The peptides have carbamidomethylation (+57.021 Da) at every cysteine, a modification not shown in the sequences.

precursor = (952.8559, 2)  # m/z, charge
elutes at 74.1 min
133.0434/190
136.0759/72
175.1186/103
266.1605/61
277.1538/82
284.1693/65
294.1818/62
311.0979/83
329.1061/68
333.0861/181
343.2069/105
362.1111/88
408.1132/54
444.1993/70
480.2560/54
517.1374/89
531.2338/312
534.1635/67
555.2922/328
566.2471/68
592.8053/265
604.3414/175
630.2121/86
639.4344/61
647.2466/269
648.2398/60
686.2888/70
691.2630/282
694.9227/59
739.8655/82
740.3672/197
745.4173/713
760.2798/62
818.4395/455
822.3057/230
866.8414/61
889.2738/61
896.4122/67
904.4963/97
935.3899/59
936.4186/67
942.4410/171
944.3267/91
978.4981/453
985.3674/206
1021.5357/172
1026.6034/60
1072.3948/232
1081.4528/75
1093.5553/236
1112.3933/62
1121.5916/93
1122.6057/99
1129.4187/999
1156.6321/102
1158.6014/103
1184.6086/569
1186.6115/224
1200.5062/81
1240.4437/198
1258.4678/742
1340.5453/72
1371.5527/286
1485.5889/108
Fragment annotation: 284.17 y2, 444.20 y3, 531.23 y4, 691.26 y5, 822.31 y6, 985.37 y7, 1072.39 y8, 1129.42 y9, 1258.47 y10, 1371.55 y11, 686.29 y11++, 1485.59 y12, 866.84 y14++, 333.09 b3, 534.16 b5, 647.25 b6, 266.16 y2-H2O, 1112.39 y9-NH3, 1240.44 y10-H2O, 517.14 b5-NH3, 630.21 b6-NH3, 944.33 prec-NH3++, 362.11 internal-CSN, 133.04 immonium C(cam), 136.08 immonium Y
Ranked matches:
1) GDCSNLEGSYMCSCHK, probability 0.99
Backbone bonds with an ion: 13 of 15; Taxon: Homo sapiens

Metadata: Sample organism: Homo sapiens. Peptides were fragmented with HCD.